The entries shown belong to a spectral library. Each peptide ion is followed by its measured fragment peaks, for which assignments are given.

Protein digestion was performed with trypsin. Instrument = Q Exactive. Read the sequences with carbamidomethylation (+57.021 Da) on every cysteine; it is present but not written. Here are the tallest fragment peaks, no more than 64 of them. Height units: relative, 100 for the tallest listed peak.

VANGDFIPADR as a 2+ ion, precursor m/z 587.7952
84.082 [5]
85.012 [27]
86.097 [20] imm(L/I)
87.056 [12] imm(N)
88.040 [5] imm(D)
92.017 [36]
104.054 [6]
110.072 [5]
115.022 [11]
120.081 [18] imm(F)
129.103 [11]
130.087 [5]
143.119 [34] a2
147.114 [6]
159.077 [9] internal AD-CO
160.044 [10]
169.098 [5] internal PA
171.114 [33] b2
172.073 [13] internal NG
175.120 [27] y1
176.021 [22]
178.054 [7]
186.088 [6] internal AN
187.072 [30] internal AD
210.026 [37]
211.978 [10]
213.089 [4]
229.988 [9]
230.009 [5]
233.166 [11] internal FI-CO
249.100 [7]
249.989 [5]
258.110 [28]
261.162 [6] internal FI
268.001 [5]
272.172 [9]
285.157 [6] b3
287.100 [13] internal NGD
289.483 [8]
296.926 [4]
310.019 [17]
311.017 [6]
329.148 [14]
389.147 [5]
428.289 [27]
434.169 [4] internal NGDF
441.211 [9] y4-NH3
458.238 [100] y4
513.936 [4]
515.934 [6]
571.322 [22] y5
644.361 [6]
715.402 [16]
718.393 [37] y6
833.420 [16] y7
846.442 [14]
890.444 [29] y8
908.433 [11]
913.419 [8]
917.481 [9]
987.453 [6] y9-NH3
1004.490 [31] y9
1058.485 [6]
1075.523 [12] y10
Confidence in the match: 0.99

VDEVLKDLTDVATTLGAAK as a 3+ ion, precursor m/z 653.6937
136.075 [23]
143.118 [14] internal VA-CO
147.113 [26] y1
159.092 [20]
169.097 [22]
171.113 [7] internal VA
173.093 [6] internal AT
175.119 [23]
178.053 [7]
185.129 [14]
187.108 [49] a2
197.128 [6]
199.181 [5]
201.123 [18] y2-NH3
210.026 [42]
215.103 [54] b2
217.082 [8] internal TD
218.150 [16] y2
229.119 [16] internal EV
242.187 [8] internal LK
245.077 [6] internal DE
272.170 [6]
289.187 [7] y3
344.146 [62] b3
346.210 [35] y4
357.215 [6] internal LKD
359.239 [6]
360.030 [6]
368.712 [6]
397.209 [5]
442.758 [5]
443.217 [25] b4
457.230 [7] internal DEVL
459.293 [24] y5
479.266 [6]
497.269 [7]
556.294 [16] b5
560.340 [38] y6
564.795 [7] b10 2+
573.289 [19]
650.341 [6]
661.391 [82] y7
678.841 [23]
686.373 [9]
702.393 [8] y14 2+
702.893 [9] y14 2+ isotope
714.417 [19] y8-H2O
732.426 [100] y8
736.410 [7]
752.369 [32]
753.386 [7]
758.945 [7] y15 2+
799.418 [19] b7
800.437 [7]
815.369 [7]
816.354 [6]
831.495 [20] y9
872.993 [8] y17 2+
912.496 [8] b8
914.481 [16]
946.527 [24] y10
1047.560 [9] y11
1128.584 [69] b10
1275.686 [5] y13
Confidence in the match: 0.99

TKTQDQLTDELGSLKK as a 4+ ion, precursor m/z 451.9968
129.067 [3]
129.103 [56] y1-H2O
130.087 [7] y1-NH3
133.062 [3]
147.114 [11] y1
160.044 [10]
171.077 [7]
175.121 [5]
176.021 [17]
178.055 [100]
183.114 [3]
185.166 [8]
187.146 [6]
189.088 [8]
194.032 [13]
197.130 [6]
201.124 [3]
203.060 [5]
210.027 [34]
210.952 [7]
215.141 [3]
217.083 [23]
221.003 [7]
222.020 [9]
230.115 [8]
230.151 [11] b2
233.989 [3]
245.078 [12]
273.000 [28]
273.999 [18]
274.997 [10]
275.209 [10] y2
287.647 [6] b5 2+
290.970 [10]
296.162 [8]
318.967 [6]
322.919 [7]
323.221 [3] y6 2+
345.143 [3] internal TQD
346.128 [10] internal TDE
378.738 [7] y7-H2O 2+
433.978 [3]
434.036 [76]
434.094 [3]
434.886 [5]
445.257 [10] y8 2+
475.327 [6] y4
490.244 [3]
495.780 [20] y9 2+
532.350 [42] y5
552.323 [8] y10 2+
561.282 [11]
572.333 [8]
574.290 [8] b5
591.316 [8]
645.436 [19] y6
674.374 [10]
685.326 [3] b6-NH3
692.413 [10]
702.353 [7] b6
774.478 [15] y7
789.396 [10]
889.510 [14] y8
990.556 [8] y9
Confidence in the match: 0.99

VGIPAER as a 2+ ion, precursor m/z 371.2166
55.055 [2]
57.071 [3]
60.045 [7]
69.071 [2]
70.066 [7] imm(P)
71.087 [4]
72.082 [28] imm(V)
73.048 [27]
75.027 [1]
84.045 [1] imm(E-H2O)
84.082 [3]
85.102 [1]
86.097 [100] imm(L/I)
91.058 [52]
102.056 [2] imm(E)
111.045 [3]
112.088 [1] imm(R-NH3)
120.082 [4]
129.055 [8]
129.103 [5] a2
141.103 [1] internal PA-CO
147.066 [4]
157.098 [7] b2
167.056 [2]
169.099 [2] internal PA
175.120 [12] y1
177.104 [1]
199.072 [1]
216.135 [1]
225.161 [2]
236.630 [30] y4 2+
267.000 [1]
268.979 [5]
270.183 [2] b3
285.011 [60]
290.147 [3]
293.173 [1] y5 2+
298.142 [1] internal PAE
299.063 [3]
303.022 [3]
304.162 [1] y2
315.168 [1]
339.040 [1]
355.072 [59]
373.082 [3]
375.201 [6] y3
437.214 [2]
454.239 [1] y4-H2O
455.227 [4] y4-NH3
472.254 [64] y4
494.238 [4]
585.335 [3] y5
642.360 [11] y6
Confidence in the match: 0.99

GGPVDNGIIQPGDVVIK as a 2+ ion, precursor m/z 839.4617
147.113 [6] y1
169.134 [21]
178.054 [34]
210.026 [100]
211.010 [8]
212.020 [9]
212.104 [11] b3
260.198 [5] y2
283.179 [19] a4
311.173 [5] b4
312.157 [7] internal PVD
359.264 [5] y3
369.182 [5] internal GPVD
458.333 [9] y4
468.252 [6]
523.219 [8] b6-NH3
580.239 [9] b7-NH3
693.334 [7]
727.439 [60] y7
968.581 [35] y9
1138.691 [10] y11
1252.736 [6] y12
1367.752 [6] y13
Confidence in the match: 0.99